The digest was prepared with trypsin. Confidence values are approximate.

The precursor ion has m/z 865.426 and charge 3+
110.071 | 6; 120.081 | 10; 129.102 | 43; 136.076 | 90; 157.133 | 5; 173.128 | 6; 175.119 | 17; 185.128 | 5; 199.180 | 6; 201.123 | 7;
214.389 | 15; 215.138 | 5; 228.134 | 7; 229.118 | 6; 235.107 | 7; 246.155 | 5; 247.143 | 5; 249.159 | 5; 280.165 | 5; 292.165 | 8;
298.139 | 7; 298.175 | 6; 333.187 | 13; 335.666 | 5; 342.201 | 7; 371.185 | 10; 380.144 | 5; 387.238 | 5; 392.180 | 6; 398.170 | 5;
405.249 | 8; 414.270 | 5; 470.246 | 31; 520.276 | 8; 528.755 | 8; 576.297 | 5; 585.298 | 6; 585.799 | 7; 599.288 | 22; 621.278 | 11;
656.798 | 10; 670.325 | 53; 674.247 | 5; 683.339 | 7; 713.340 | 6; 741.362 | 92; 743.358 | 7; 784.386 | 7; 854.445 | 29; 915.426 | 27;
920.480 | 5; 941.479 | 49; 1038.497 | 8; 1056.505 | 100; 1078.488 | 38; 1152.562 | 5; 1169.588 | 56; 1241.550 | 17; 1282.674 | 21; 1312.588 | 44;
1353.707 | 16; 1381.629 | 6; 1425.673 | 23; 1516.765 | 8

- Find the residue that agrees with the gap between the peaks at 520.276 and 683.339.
  The spacing comes out at 163.063. That corresponds to tyrosine (Y), residue mass 163.063.

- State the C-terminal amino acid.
  R, that is, arginine.

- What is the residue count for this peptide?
  22 residues in total.

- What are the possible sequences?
  KYIDYTMYYALLDSLAAEHSAR - 0.99

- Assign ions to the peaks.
  * 1056.505 = y10
* 741.362 = y7
* 136.076 = Y immonium
* 1169.588 = y11
* 670.325 = y6
* 941.479 = y9
* 1312.588 = b10
* 1078.488 = b8
* 470.246 = y4
* 854.445 = y8
* 915.426 = b7
* 1425.673 = b11
* 599.288 = y5
* 1282.674 = y12
* 175.119 = y1
* 1241.550 = b9
* 1353.707 = y13
* 333.187 = y3
* 621.278 = b9^2
* 371.185 = y7^2
* 656.798 = b10^2
* 1516.765 = y14
* 1038.497 = y10-18
* 520.276 = b4
* 528.755 = y10^2
* 292.165 = b2
* 405.249 = b3
* 235.107 = internal YA
* 342.201 = internal LLD
* 784.386 = b6
* 683.339 = b5
* 201.123 = internal SL
* 585.799 = y11^2 13C
* 229.118 = internal ID
* 392.180 = internal YID
* 585.298 = y11^2
* 713.340 = b11^2
* 110.071 = H immonium
* 173.128 = internal SL-28
* 157.133 = internal AL-28
* 398.170 = internal YYA
* 387.238 = b3-18
* 185.128 = internal AL
* 380.144 = internal DYT
* 246.155 = y2
* 335.666 = y6^2
* 1152.562 = y11-17
* 576.297 = y11-18^2

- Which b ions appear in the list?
  b2, b3, b4, b5, b6, b7, b8, b9, b10 and b11.

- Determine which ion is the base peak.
  m/z 1056.505 is due to y10, that is, the last 10 residues (DSLAAEHSAR), charge 1+.

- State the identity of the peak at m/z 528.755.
  m/z 528.755 is labelled y10^2, which refers to the last 10 residues (DSLAAEHSAR), charge 2+.